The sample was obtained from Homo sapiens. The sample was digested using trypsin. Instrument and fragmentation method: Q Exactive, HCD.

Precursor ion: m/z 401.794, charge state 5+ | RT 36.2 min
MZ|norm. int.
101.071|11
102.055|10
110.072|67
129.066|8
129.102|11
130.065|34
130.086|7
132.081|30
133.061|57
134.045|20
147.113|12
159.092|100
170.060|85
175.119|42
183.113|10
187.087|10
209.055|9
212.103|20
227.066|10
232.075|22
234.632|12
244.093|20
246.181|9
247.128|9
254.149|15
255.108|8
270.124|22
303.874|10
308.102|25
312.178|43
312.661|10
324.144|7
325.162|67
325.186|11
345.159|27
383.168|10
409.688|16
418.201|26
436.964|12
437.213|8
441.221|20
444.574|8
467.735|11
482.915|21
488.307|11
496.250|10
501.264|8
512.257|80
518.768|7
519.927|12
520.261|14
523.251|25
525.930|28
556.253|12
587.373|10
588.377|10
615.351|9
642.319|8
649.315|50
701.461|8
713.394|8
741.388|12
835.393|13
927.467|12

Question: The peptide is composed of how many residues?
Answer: Number of residues: 15.

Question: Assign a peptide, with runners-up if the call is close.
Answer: DQWEDRIQVWHAEHR [99%]

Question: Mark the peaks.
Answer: {"immonium W": 159.092, "y(4)": 512.257, "immonium H": 110.072, "y(5)^2+": 325.162, "y(5)": 649.315, "y(2)": 312.178, "y(1)": 175.119, "y(12)^3+": 525.930, "y(6)^2+": 418.201, "y(8)-17^2+": 523.251, "y(11)^3+": 482.915, "b(2)": 244.093, "y(3)": 441.221, "y(6)-17^2+": 409.688, "y(6)": 835.393, "immonium Q": 101.071, "y(7)^2+": 467.735, "immonium E": 102.055, "b(2)-17": 227.066, "y(10)^3+": 444.574, "internal WH": 324.144}

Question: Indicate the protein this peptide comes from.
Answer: Ezrin (EZR, P15311), residues 166 to 180.

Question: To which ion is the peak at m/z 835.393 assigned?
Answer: m/z 835.393 corresponds to y(6), i.e. the last 6 residues (WHAEHR), charge 1+.

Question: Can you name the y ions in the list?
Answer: y1, y2, y3, y4, y5, y6, y7, y10, y11 and y12.